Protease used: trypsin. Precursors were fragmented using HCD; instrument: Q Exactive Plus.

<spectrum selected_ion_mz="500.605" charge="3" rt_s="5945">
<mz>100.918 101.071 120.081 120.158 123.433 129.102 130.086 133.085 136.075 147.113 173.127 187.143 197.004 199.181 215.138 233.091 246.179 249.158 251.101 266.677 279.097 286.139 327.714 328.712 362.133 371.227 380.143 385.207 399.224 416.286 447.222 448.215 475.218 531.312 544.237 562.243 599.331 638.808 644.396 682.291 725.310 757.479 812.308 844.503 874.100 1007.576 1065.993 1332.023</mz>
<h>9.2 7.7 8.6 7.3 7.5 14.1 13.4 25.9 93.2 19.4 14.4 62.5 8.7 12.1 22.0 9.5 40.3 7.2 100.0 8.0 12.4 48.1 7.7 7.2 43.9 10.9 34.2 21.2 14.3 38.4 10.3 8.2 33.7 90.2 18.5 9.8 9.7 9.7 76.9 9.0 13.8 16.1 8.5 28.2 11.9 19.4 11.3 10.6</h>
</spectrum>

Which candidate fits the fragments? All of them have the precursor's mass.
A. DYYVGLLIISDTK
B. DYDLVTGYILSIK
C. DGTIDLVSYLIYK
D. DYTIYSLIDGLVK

Answer: D

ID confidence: 99%
Peak assignments: y1-H2O (129.102), y1-NH3 (130.086), immonium Y (136.075), y1 (147.113), internal TI-CO (187.143), internal TI (215.138), y2 (246.179), a2 (251.101), b2 (279.097), internal IDG (286.139), b3-H2O (362.133), b3 (380.143), internal DGLV (385.207), internal LIDG (399.224), y4 (416.286), b4-H2O (475.218), y5 (531.312), y6 (644.396), b6-H2O (725.310), y7 (757.479), y8 (844.503), y9 (1007.576)